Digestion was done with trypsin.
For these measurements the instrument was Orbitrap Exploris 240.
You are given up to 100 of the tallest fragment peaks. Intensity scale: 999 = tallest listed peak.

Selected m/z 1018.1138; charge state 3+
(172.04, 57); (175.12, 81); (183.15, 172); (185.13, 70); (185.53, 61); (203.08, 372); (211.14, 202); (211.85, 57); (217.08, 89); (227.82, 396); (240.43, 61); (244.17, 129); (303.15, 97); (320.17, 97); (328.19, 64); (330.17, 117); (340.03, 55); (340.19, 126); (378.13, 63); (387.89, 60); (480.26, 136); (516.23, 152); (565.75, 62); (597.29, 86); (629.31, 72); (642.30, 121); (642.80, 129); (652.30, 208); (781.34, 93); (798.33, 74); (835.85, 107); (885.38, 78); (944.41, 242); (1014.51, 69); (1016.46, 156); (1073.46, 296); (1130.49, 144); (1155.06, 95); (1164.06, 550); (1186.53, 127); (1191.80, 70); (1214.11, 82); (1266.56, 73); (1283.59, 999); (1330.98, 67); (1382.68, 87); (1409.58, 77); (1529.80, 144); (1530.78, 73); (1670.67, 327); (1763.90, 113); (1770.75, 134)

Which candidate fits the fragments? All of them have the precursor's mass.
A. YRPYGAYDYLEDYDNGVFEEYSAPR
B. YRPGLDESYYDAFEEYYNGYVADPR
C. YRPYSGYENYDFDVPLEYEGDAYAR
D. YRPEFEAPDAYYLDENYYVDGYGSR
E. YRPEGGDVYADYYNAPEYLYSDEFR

Answer: C (YRPYSGYENYDFDVPLEYEGDAYAR). The b and y ions that match come to 2 for A, 2 for B, 17 for C, 2 for D and 2 for E.

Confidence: 0.99
Identified fragments: 175.12 -> y1, 183.15 -> int PL-CO, 211.14 -> int PL, 303.15 -> b2-NH3, 320.17 -> b2, 340.19 -> int PLE, 378.13 -> int DFD, 480.26 -> y4, 565.75 -> b9++, 642.30 -> y11++, 642.80 -> y11++ isotope, 652.30 -> y6, 781.34 -> y7, 835.85 -> b13++, 885.38 -> b14++, 944.41 -> y8, 1016.46 -> b8, 1073.46 -> y9, 1130.49 -> b9, 1186.53 -> y10, 1266.56 -> y11-NH3, 1283.59 -> y11, 1382.68 -> y12, 1670.67 -> b13